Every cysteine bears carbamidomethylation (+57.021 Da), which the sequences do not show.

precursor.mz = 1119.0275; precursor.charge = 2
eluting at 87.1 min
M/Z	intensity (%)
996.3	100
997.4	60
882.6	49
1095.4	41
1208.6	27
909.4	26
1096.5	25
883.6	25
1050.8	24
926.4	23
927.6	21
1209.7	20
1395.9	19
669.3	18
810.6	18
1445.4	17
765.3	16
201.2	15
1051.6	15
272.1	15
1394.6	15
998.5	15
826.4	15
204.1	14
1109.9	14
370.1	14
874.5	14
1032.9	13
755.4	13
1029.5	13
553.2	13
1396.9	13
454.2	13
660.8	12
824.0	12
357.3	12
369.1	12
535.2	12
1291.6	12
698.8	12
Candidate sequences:
1. SISVSPSGQWLVSGSDDCTVR 99%
PTMs: only the fixed ones | Monoisotopic mass: 2236.0430 Da | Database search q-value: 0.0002 | Protein: Ribosome biogenesis protein bop1 (bop1, A0JMQ0) | Location: 448-468 | Organism: Danio rerio | Observed mass: 2236.040 Da
Identified fragments:
mz,ion
201.2,b2
357.3,y3-H2O
369.1,b4-H2O
535.2,y4
553.2,b6-H2O
765.3,y6
826.4,b9-NH3
882.6,y16++
909.4,y8
996.3,y9
997.4,y9 13C
1029.5,b10
1095.4,y10
1096.5,y10 13C
1109.9,precursor-H2O++
1208.6,y11
1209.7,y11 13C
1394.6,y12

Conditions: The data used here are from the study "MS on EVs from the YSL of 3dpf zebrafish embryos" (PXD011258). The biological source of the sample is Danio rerio. Embryos dissociated with collagenase I; exosomes isolated from supernatant by ultracentrifugation; GFP-trap enrichment; nanoLC C18 100 min gradient on Orbitrap Fusion, HCD with ion trap MS2. The sample: material: extracellular vesicles. For digestion, trypsin was used. Measured on LTQ Orbitrap (HCD). Low-resolution MS/MS; allow 0.5 m/z on fragment masses.